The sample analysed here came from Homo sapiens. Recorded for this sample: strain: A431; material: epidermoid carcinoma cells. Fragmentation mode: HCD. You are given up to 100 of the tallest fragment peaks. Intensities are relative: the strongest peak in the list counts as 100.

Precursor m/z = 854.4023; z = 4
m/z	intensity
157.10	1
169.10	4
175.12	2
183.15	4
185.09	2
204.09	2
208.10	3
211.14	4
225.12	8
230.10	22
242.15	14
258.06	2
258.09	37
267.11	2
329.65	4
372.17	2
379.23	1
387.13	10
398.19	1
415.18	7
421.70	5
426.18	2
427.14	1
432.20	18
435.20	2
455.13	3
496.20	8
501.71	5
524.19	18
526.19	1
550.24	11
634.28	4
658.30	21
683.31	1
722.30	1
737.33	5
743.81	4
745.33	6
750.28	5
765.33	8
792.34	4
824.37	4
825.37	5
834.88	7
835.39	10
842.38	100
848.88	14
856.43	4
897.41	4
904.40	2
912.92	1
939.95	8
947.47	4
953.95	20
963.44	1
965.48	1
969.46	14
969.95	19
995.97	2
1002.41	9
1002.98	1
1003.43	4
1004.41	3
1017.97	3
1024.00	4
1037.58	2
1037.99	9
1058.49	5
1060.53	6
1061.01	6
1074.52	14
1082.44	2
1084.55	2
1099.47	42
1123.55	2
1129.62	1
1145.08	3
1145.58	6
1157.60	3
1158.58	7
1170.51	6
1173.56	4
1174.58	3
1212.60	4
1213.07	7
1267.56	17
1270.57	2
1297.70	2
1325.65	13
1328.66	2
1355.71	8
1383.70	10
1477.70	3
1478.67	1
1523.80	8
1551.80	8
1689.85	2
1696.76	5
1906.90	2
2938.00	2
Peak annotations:
* 175.12 = y1
* 432.20 = y3
* 658.30 = y5
* 329.65 = y5^2+
* 745.33 = y6
* 842.38 = y7
* 421.70 = y7^2+
* 1002.41 = y8
* 501.71 = y8^2+
* 1099.47 = y9
* 550.24 = y9^2+
* 1170.51 = y10
* 1267.56 = y11
* 634.28 = y11^2+
* 1477.70 = y13
* 1058.49 = y27^3+
* 242.15 = b2
* 765.33 = b6
* 912.92 = b15^2+
* 969.46 = b16^2+
* 1017.97 = b17^2+
* 1074.52 = b18^2+
* 1158.58 = b20^2+
* 415.18 = y3-NH3
* 824.37 = y7-H2O
* 1082.44 = y9-NH3
* 225.12 = b2-NH3
* 904.40 = b15-NH3^2+
* 157.10 = int(PS-CO)
* 169.10 = int(PA)
* 183.15 = int(PI-CO)
* 185.09 = int(PS)
* 211.14 = int(PI)
* 230.10 = int(PC(+57.02)-CO)
* 258.09 = int(PC(+57.02))
* 267.11 = int(EH)
* 379.23 = int(PLPA)
* 387.13 = int(PC(+57.02)E)
* 426.18 = int(PAPC(+57.02))
* 427.14 = int(C(+57.02)EH)
* 524.19 = int(PC(+57.02)EH)
* 969.95 = b16^2+ isotope
Proposed sequence: LQPC(+57.02)EHPEPC(+57.02)PRPEPIPLPAPC(+57.02)PSPEPC(+57.02)R
Match confidence: confident, 99%
Modified residues: carbamidomethylation on C4, carbamidomethylation on C10, carbamidomethylation on C22 and carbamidomethylation on C28 | Molecular formula: C147H228N42O44S4 | Share of listed intensity explained: 64% | Backbone bonds with an ion: 14 of 28 | Protein match: Keratinocyte proline-rich protein (KPRP, Q5T749) | Protein positions: 464-492 | Observed mass: 3413.580 Da | Order taken from the database: L1-Q2, P3-H6, P7-P15, P25-E26, P27-C28